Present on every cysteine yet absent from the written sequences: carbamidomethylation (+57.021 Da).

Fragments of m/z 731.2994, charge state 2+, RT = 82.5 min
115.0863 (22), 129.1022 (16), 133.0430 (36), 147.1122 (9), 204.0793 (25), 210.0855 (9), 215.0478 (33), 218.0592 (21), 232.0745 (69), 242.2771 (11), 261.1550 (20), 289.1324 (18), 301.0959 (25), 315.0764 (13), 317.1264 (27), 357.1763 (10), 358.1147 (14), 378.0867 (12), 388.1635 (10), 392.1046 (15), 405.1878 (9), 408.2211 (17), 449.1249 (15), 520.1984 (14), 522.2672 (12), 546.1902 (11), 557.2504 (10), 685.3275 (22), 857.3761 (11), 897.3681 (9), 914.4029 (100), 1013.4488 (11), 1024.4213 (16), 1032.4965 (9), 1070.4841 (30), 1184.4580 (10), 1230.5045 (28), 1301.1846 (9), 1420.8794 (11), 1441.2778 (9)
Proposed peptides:
1. ACCGVGGDYNFNK | 99%
Formula: C60H88N18O21S2 | Matched intensity: 63% | Observed mass: 1460.584 Da | Residues the ladder does not order: A1-C2, G7-D8
Annotation: 147.11 is y1, 261.16 is y2, 408.22 is y3, 522.27 is y4, 685.33 is y5, 857.38 is y7, 914.40 is y8, 1070.48 is y10, 1230.50 is y11, 232.07 is b2, 392.10 is b3, 449.12 is b4, 129.10 is y1-18, 897.37 is y8-17, 204.08 is a2, 218.06 is int(CG), 317.13 is int(CGV), 378.09 is int(CCG), 133.04 is imm. C(cam)

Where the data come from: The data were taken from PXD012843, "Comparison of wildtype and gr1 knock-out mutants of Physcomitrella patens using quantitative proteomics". The sample is from Physcomitrium patens. Protease: trypsin. Fragmentation by HCD; spectra measured on Q Exactive.